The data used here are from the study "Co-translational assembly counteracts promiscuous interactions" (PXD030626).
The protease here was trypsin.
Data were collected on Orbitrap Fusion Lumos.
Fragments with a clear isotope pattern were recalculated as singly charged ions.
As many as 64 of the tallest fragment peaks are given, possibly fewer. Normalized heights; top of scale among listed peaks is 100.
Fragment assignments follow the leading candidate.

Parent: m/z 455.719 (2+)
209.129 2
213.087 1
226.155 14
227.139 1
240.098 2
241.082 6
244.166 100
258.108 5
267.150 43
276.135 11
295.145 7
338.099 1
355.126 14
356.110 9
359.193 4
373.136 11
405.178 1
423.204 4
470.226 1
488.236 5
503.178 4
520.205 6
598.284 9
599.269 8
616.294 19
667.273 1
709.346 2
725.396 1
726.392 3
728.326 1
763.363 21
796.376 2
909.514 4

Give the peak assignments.
y_2 244.166 | a_2 267.150 | y_6 763.363 | y_5 616.294 | int. QED-H2O 355.126 | y_2-H2O 226.155 | int. QED 373.136 | int. FQ 276.135 | y_5-H2O 598.284 | y_5-NH3 599.269 | b_2 295.145 | int. FQED 520.205 | int. QE 258.108 | y_4 488.236 | y_3 359.193 | b_3 423.204 | int. QE-H2O 240.098 | y_2-NH3 227.139 | y_4-H2O 470.226 | b_5 667.273 | int. DP 213.087 | int. FQE 405.178

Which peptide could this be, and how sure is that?
FFQEDPK
How sure: 99%

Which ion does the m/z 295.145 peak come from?
m/z 295.145 is identified as b_2, representing the first 2 residues (FF), charge 1+.

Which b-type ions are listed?
b2, b3 and b5.

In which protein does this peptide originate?
V-type proton ATPase subunit H (VMA13, P41807), residues 116 to 122.